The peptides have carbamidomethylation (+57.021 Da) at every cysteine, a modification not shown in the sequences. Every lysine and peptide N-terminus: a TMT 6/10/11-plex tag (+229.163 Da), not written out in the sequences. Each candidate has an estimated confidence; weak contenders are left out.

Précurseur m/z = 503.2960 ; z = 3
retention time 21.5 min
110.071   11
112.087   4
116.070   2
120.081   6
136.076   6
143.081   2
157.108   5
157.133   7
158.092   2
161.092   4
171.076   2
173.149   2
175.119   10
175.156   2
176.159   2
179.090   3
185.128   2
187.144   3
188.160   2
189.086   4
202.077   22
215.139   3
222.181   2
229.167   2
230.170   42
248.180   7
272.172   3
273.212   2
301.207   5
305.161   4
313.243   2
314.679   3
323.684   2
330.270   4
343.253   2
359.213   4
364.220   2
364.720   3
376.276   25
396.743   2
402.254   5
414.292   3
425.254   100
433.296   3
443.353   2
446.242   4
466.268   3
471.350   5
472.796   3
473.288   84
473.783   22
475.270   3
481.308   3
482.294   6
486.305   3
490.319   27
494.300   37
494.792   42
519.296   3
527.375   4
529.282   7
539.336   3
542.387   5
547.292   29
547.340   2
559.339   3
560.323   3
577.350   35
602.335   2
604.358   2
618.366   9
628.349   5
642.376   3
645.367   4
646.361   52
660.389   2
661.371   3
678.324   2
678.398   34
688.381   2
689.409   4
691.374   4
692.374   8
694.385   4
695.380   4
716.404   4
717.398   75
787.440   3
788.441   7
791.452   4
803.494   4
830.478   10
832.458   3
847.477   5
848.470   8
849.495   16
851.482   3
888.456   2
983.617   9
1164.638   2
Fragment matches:
ion	m/z
y1	376.276
y2	490.319
y3	577.350
y4	678.398
b1	359.213
b2	446.242
b3	547.292
b4	646.361
b5	717.398
b6	830.478
y2-NH3	473.288
y3-H2O	559.339
y3-NH3	560.323
y4-H2O	660.389
y4-NH3	661.371
b3-H2O	529.282
b4-H2O	628.349
a3	519.296
a4	618.366
int(AI-CO)	157.133
int(ST-CO)	161.092
int(ST-H2O)	171.076
int(AI)	185.128
int(IT-CO)	187.144
int(ST)	189.086
int(IT)	215.139
cleaved tag	230.170
Matches:
- ESTVAITSNK [99%]
Elemental formula: C59[13C]8H116N14[15N]2O22 | Calculated monoisotopic mass: 1506.8659 Da | Matched intensity: 50% | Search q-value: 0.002 | Order not shown by the fragments: none

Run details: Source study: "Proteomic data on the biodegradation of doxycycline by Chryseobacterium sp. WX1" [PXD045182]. Source species: Chryseobacterium sp. P567. Sample details: strain: WX1; material: cells; time: 24 h; medium: doxycycline degradation medium. Cleaved with trypsin. How were the spectra acquired? On Orbitrap Exploris 480, using HCD.